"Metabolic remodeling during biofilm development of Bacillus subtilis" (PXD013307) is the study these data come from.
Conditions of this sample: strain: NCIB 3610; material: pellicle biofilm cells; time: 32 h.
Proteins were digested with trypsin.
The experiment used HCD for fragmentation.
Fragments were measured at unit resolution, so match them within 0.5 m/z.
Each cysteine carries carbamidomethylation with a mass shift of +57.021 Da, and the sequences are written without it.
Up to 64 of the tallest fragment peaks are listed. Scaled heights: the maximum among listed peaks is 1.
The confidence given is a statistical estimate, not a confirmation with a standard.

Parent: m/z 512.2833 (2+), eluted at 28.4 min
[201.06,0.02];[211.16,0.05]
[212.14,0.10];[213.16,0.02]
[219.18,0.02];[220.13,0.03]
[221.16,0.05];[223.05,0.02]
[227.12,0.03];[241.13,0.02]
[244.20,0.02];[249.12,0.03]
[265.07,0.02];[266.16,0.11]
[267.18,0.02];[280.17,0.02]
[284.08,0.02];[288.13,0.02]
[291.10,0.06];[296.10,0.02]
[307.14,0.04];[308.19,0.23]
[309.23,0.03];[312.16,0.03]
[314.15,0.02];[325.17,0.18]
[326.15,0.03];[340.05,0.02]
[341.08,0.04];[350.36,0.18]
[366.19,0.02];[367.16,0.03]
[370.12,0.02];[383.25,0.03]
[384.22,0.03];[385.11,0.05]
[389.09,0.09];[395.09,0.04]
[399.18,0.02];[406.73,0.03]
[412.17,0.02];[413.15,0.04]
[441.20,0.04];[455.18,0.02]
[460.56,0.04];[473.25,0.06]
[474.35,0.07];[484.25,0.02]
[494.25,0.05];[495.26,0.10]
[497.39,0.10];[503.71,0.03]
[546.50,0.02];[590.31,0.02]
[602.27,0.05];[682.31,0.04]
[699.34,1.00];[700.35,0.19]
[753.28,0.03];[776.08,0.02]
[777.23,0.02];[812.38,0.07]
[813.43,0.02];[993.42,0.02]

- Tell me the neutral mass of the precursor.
  That works out to 1022.552 Da: (m/z − 1.00728) × 2.

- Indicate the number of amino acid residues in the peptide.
  The peptide has 9 residues.

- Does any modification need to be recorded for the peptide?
  Negative.

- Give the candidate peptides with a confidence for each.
  NPLPENAIR (very high, 99%)

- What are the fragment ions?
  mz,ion
212.14,b2+
288.13,y2+
307.14,b3-H2O+
308.19,b3-NH3+
325.17,b3+
350.36,y6++
406.73,y7++
473.25,y4+
602.27,y5+
682.31,y6-NH3+
699.34,y6+
700.35,y6+ M+1
812.38,y7+
813.43,y7+ M+1

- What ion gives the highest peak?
  You are looking at y6+ at m/z 699.34, which corresponds to the last 6 residues (PENAIR), charge 1+.

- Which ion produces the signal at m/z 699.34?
  The ion y6+ accounts for m/z 699.34: the last 6 residues (PENAIR), charge 1+.